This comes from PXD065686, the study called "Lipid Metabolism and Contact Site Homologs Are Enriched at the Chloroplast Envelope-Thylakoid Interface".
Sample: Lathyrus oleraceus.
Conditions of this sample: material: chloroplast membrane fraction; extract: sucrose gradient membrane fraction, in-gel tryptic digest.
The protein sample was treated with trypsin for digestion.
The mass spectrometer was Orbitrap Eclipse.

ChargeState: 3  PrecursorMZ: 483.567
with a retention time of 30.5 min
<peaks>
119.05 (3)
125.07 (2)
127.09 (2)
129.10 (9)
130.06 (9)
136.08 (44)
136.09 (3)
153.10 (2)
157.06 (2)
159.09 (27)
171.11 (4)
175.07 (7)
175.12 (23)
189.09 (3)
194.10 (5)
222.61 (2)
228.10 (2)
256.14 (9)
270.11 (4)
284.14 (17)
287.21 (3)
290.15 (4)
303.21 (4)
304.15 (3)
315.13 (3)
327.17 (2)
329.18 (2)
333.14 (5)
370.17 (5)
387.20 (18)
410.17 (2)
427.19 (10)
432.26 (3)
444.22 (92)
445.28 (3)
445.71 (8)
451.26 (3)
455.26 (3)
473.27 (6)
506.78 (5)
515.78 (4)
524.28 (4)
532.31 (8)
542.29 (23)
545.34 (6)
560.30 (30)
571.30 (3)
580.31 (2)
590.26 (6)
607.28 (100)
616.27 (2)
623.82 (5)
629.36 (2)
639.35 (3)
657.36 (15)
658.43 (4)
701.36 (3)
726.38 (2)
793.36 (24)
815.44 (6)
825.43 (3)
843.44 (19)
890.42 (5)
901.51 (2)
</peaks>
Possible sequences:
#1 DSSEENELLEKR: 0.90
Modified residues: none
Theoretical neutral mass: 1447.6791 Da
Intensity explained: 11%
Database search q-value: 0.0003
Organism: Pisum sativum
Annotated peaks:
<peaks>
119.05 (3) "n/a"
125.07 (2) "n/a"
127.09 (2) "n/a"
129.10 (9) "n/a"
130.06 (9) "n/a"
136.08 (44) "n/a"
136.09 (3) "n/a"
153.10 (2) "n/a"
157.06 (2) "n/a"
159.09 (27) "n/a"
171.11 (4) "n/a"
175.07 (7) "a2"
175.12 (23) "y1"
189.09 (3) "n/a"
194.10 (5) "n/a"
222.61 (2) "n/a"
228.10 (2) "n/a"
256.14 (9) "n/a"
270.11 (4) "n/a"
284.14 (17) "n/a"
287.21 (3) "n/a"
290.15 (4) "n/a"
303.21 (4) "y2"
304.15 (3) "n/a"
315.13 (3) "n/a"
327.17 (2) "n/a"
329.18 (2) "n/a"
333.14 (5) "n/a"
370.17 (5) "n/a"
387.20 (18) "n/a"
410.17 (2) "n/a"
427.19 (10) "n/a"
432.26 (3) "y3"
444.22 (92) "n/a"
445.28 (3) "n/a"
445.71 (8) "n/a"
451.26 (3) "y7^2"
455.26 (3) "n/a"
473.27 (6) "n/a"
506.78 (5) "y8-18^2"
515.78 (4) "y8^2"
524.28 (4) "n/a"
532.31 (8) "n/a"
542.29 (23) "n/a"
545.34 (6) "y4"
560.30 (30) "n/a"
571.30 (3) "y9-18^2"
580.31 (2) "y9^2"
590.26 (6) "n/a"
607.28 (100) "n/a"
616.27 (2) "n/a"
623.82 (5) "y10^2"
629.36 (2) "n/a"
639.35 (3) "n/a"
657.36 (15) "n/a"
658.43 (4) "y5"
701.36 (3) "n/a"
726.38 (2) "n/a"
793.36 (24) "n/a"
815.44 (6) "n/a"
825.43 (3) "n/a"
843.44 (19) "n/a"
890.42 (5) "n/a"
901.51 (2) "y7"
</peaks>
Another precursor seems to contribute: KVSSASPWYGPDR, charge 3, m/z 483.91; its peaks: y2 290.15, y3 387.20, y4 444.22, b5 473.27, b6 560.30, y5 607.28, b7 657.36, y6 793.36, b8 843.44, y7 890.42